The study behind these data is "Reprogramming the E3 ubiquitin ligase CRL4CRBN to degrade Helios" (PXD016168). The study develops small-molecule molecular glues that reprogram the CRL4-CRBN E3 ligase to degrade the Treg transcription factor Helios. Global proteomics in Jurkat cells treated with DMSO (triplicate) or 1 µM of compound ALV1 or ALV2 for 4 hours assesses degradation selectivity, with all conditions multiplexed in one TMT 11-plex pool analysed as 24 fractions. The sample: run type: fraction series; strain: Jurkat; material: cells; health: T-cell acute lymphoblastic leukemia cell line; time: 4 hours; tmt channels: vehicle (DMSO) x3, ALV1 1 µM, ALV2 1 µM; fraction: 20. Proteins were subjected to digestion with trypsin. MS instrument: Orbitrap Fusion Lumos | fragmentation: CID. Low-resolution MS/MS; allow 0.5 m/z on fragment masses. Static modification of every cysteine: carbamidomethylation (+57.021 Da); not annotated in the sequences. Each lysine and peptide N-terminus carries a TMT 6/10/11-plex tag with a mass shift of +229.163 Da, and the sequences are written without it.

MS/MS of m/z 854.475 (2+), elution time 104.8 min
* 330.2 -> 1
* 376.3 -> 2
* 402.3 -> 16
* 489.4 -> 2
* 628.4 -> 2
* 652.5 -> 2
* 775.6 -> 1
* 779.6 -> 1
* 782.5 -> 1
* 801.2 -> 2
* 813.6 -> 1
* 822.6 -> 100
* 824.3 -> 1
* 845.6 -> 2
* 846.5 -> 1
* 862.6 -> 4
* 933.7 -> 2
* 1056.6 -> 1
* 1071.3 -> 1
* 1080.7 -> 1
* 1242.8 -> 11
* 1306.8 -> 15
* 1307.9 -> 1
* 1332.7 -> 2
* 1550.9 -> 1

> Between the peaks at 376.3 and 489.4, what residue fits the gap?
That is a gap of 113.1, so it matches leucine or isoleucine (L/I) (residue mass 113.1).

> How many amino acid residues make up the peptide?
Residues: 11.

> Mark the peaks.
y1 +K (376.3), y2 +L (489.4), y3 +Y (652.5), y5 +PI (862.6), y9 (1306.8), b2 +GD (402.3), b4 +PE (628.4), b8 (1056.6), b10 +YL (1332.7), y9 13C (1307.9)

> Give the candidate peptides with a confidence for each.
{"GDPEM[Oxidation]APIYLK": "almost certain, 99%"}

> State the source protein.
E3 ubiquitin-protein ligase HECTD1 (HECTD1, Q9ULT8), residues 512 to 522.

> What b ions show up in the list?
b2, b4, b8 and b10.

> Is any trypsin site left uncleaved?
Zero.